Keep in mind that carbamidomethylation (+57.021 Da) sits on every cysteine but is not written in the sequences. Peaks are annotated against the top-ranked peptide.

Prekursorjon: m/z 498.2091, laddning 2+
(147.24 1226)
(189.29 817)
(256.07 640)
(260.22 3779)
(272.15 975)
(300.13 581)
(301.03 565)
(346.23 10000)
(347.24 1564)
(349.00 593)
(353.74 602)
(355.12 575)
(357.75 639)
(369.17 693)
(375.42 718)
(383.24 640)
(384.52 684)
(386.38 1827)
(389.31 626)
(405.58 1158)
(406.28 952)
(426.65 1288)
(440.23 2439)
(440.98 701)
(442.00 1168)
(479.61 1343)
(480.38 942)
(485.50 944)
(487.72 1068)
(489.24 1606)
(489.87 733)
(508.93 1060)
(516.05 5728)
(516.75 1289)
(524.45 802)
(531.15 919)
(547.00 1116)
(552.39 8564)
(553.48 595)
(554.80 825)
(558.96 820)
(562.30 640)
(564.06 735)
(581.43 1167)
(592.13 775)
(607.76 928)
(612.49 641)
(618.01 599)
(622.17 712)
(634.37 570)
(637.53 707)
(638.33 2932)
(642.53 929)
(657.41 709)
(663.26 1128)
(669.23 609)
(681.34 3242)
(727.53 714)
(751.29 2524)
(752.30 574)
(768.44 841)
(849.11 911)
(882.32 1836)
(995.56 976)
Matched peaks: {"y1": 147.24, "y2": 260.22, "y3": 389.31, "y4": 552.39, "y5": 681.34, "b3-H3PO4": 346.23, "b5-H3PO4": 638.33, "b6-H3PO4": 751.29, "parent-H2O^2+": 489.24, "y4 isotope": 553.48, "b6-H3PO4 isotope": 752.30}
Best candidate: S(ph)FEYEIK
Conf.: 99%
Chemical formula: C43H63N8O17P
Monoisotopic mass: 994.4049 Da
Cleavages seen: 5 of 6
Precursor neutral mass: 994.404 Da
Order not fixed by the main ion series: S1-F2

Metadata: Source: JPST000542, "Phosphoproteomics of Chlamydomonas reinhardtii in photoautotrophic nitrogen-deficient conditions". The sample: organism: Chlamydomonas reinhardtii; material: cells; genotype: wild type; medium: photoautotrophic, nitrogen-deficient, air with 5% CO2. The proteins had been digested by trypsin. Spectra from LTQ Orbitrap. Fragment m/z values are accurate only to about 0.5.